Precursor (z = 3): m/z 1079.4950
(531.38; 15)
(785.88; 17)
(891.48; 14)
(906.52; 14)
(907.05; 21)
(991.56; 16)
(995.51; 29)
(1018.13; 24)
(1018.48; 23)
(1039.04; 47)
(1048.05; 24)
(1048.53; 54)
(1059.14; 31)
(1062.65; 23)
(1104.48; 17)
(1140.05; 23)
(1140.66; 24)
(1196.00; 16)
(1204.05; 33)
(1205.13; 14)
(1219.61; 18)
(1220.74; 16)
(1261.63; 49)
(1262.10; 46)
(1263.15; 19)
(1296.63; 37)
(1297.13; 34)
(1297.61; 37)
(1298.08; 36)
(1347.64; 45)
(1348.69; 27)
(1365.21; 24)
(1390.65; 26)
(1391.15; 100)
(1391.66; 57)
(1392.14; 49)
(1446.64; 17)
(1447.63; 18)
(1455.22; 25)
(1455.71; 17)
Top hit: ANAAQSTADQAMSTANSANQ[Deamidated]KAEEANEKVER (unlikely); alternatively ANAAQSTADQAMSTANSAN[Deamidated]QKAEEANEKVER (unlikely); alternatively ANAAQSTADQAMSTAN[Deamidated]SANQKAEEANEKVER (unlikely); alternatively ANAAQSTADQAMSTANSANQKAEEAN[Deamidated]EKVER (unlikely)
The peaks do not settle the modification site.
Precursor neutral mass: 3235.463 Da
Ions assigned (top candidate):
- 531.38: y4
- 995.51: y18 2+
- 1018.13: y29 3+
- 1039.04: y19 2+
- 1104.48: y20 2+
- 1140.05: y21 2+
- 1204.05: y22 2+
- 1219.61: a13
- 1261.63: y23 2+
- 1297.13: y24 2+
- 1347.64: y25 2+
- 1391.15: y26 2+
- 1455.22: y27 2+

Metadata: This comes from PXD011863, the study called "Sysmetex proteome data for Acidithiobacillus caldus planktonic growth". In terms of species, the sample is from Acidithiobacillus caldus. Sample conditions: material: planktonic cells. The protease used was trypsin. The mass spectrometer used for acquisition was LTQ Orbitrap Elite. Fragment masses are of low resolution, good to about 0.5 m/z.